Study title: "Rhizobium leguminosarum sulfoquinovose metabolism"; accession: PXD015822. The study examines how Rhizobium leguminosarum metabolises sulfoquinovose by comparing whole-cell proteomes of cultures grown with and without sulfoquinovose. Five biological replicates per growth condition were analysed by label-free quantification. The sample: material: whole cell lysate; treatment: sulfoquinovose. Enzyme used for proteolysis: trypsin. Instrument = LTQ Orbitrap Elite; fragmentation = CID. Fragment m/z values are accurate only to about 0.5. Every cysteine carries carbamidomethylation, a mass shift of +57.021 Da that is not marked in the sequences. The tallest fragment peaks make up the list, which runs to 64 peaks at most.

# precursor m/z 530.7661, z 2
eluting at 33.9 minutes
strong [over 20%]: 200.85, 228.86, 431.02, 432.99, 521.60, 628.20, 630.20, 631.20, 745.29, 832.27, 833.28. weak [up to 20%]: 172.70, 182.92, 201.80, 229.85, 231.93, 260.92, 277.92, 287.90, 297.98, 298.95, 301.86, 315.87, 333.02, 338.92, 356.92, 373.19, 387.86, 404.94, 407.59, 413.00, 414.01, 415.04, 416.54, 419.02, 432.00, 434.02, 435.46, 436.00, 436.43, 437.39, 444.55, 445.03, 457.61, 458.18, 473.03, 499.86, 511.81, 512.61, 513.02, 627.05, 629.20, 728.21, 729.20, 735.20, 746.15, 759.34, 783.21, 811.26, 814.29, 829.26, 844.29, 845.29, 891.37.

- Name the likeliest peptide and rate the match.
  DLSDPVTTGR
Match confidence: near certain

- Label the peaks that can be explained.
  a2 at 200.85, b2 at 228.86, y2 at 231.93, b3-18 at 297.98, b3 or y6^2 at 315.87, y3 at 333.02, b4-18 at 413.00, y8^2 at 416.54, b4 at 431.02, b4+i at 432.00, parent-18^2 at 521.60, b6 at 627.05, y6 at 630.20, y6+i at 631.20, b7 at 728.21, b7+i at 729.20, y7 at 745.29, y7+i at 746.15, b8-18 at 811.26, y8-18 at 814.29, b8 at 829.26, y8 at 832.27, y8+i at 833.28